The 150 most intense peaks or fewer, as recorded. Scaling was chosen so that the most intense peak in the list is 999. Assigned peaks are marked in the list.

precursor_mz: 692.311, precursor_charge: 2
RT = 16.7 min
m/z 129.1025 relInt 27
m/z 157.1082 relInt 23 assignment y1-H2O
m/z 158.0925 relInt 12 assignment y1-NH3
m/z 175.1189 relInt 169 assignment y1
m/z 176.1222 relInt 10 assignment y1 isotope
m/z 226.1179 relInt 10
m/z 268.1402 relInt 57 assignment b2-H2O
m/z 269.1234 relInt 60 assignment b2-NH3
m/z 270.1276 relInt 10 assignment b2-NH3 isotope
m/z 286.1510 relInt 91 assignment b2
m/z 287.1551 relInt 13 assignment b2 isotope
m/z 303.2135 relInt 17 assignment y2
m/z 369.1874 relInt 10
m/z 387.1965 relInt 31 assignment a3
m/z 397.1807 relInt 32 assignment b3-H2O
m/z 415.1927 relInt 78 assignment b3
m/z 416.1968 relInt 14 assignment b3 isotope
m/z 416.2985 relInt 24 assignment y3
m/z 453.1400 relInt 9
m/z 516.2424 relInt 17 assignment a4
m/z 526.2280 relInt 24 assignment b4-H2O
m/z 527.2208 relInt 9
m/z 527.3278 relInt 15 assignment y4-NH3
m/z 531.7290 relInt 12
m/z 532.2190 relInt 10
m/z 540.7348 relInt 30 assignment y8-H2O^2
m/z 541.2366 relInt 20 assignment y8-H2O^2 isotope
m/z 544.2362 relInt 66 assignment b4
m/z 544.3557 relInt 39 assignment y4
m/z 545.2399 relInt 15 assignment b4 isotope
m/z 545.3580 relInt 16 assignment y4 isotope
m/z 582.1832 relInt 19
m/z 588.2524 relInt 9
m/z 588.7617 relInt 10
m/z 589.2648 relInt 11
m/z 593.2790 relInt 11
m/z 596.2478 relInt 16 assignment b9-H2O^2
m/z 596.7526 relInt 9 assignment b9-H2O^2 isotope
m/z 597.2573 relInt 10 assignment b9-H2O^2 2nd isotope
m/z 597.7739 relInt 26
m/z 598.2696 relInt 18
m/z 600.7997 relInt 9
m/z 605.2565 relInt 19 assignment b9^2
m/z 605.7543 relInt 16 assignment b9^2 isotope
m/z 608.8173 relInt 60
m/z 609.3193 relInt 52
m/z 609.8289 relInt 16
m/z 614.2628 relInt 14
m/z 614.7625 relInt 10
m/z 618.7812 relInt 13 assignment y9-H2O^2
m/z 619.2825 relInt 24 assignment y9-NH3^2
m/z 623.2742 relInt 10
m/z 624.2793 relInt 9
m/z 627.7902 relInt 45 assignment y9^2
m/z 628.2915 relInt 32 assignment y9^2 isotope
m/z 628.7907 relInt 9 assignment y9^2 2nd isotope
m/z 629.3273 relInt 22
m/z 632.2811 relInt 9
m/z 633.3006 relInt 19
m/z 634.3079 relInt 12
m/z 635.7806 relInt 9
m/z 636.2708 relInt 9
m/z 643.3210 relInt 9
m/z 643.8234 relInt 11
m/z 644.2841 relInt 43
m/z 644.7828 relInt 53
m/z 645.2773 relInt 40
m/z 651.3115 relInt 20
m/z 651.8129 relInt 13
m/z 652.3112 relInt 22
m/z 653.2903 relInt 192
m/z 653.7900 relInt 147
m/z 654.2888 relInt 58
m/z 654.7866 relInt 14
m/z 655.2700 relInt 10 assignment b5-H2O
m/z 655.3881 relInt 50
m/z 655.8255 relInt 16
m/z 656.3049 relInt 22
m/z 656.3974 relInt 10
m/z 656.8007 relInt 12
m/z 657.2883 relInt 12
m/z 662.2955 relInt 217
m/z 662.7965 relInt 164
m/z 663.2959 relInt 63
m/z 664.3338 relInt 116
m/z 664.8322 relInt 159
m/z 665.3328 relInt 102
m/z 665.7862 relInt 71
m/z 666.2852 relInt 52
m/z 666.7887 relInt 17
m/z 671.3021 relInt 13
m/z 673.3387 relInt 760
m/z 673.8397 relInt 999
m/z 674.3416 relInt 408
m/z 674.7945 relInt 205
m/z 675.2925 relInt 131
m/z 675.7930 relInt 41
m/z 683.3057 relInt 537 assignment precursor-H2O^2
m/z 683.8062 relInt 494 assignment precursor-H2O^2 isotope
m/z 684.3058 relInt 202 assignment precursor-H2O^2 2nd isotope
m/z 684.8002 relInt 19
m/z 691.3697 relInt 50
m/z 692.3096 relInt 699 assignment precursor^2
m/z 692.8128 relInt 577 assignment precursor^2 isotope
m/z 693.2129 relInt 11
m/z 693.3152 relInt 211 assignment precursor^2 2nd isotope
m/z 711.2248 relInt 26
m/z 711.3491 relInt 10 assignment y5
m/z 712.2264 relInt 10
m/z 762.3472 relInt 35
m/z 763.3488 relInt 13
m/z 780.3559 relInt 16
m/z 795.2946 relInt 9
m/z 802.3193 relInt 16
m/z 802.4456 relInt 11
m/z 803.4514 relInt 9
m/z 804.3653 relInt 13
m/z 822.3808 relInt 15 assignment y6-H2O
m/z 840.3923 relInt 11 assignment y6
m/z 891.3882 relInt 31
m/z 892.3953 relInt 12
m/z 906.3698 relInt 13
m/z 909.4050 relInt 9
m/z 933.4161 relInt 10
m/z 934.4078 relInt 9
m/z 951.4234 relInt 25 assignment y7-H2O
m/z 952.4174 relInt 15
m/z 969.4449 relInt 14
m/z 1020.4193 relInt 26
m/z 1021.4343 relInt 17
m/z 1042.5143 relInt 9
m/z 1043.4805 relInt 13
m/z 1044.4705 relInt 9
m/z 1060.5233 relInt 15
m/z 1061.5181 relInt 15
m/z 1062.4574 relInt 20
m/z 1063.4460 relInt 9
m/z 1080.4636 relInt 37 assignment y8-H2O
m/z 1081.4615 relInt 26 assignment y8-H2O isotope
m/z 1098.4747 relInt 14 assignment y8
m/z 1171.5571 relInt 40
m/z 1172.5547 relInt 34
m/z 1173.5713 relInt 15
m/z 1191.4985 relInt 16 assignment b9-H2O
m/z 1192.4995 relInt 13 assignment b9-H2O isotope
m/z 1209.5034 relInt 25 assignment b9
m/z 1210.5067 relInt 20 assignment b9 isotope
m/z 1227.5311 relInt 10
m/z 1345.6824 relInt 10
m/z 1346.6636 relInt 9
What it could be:
* EREEEEQLKR plus a calcium ion in place of two protons (+37.947 Da), site not determined | 85%
* EREEEEQLKR, carrying a calcium ion in place of two protons (+37.947 Da) at an undetermined site | 5%
The peaks leave doubt about the order of one residue pair.
Protein match: Gap junction alpha-3 protein (GJA3, Q9Y6H8); Location: 108-117; Protein's organism: Homo sapiens; Precursor neutral mass: 1382.607 Da

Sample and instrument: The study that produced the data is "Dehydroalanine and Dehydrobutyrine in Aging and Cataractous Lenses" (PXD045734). The biological material was derived from Homo sapiens. Lens regions homogenized and split into water-soluble, urea-soluble and urea-insoluble fractions; reduced, alkylated, trypsin-digested, STAGE-tip cleaned; nanoLC C18 90-min gradient, Q Exactive Plus, data-dependent HCD MS/MS. The sample: material: lens fiber cells; extract: urea-insoluble fraction. The sample was digested using trypsin. These are HCD spectra.